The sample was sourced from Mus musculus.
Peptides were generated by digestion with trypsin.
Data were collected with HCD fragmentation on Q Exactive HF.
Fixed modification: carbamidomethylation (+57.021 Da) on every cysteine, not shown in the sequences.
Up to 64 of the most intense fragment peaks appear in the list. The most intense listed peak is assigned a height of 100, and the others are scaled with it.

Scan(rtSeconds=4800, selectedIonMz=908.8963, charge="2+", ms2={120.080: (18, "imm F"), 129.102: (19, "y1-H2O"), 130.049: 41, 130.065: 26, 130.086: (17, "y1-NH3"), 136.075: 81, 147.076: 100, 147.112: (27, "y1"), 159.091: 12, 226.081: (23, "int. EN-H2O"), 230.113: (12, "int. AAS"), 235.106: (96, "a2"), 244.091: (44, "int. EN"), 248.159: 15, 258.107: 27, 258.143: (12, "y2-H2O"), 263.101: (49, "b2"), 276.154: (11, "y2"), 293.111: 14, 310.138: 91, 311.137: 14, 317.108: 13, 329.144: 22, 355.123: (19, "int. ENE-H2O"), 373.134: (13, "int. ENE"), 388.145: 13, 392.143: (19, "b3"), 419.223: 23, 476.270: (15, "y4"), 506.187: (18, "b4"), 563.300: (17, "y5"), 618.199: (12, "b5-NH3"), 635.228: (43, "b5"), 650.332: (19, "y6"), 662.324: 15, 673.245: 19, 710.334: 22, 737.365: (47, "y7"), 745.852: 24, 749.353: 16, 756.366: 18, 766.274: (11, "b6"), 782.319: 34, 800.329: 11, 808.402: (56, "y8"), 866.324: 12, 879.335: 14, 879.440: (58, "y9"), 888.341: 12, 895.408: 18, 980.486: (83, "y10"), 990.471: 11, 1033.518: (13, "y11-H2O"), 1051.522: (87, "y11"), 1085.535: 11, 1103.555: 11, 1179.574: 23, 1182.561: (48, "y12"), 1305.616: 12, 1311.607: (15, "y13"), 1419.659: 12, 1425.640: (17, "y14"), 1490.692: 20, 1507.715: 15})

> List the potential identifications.
DFENEMATAASSSSLEK (99%)

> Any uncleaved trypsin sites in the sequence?
No, none.

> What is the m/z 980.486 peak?
The peak at m/z 980.486 is assigned to y10, which represents the last 10 residues (TAASSSSLEK), charge 1+.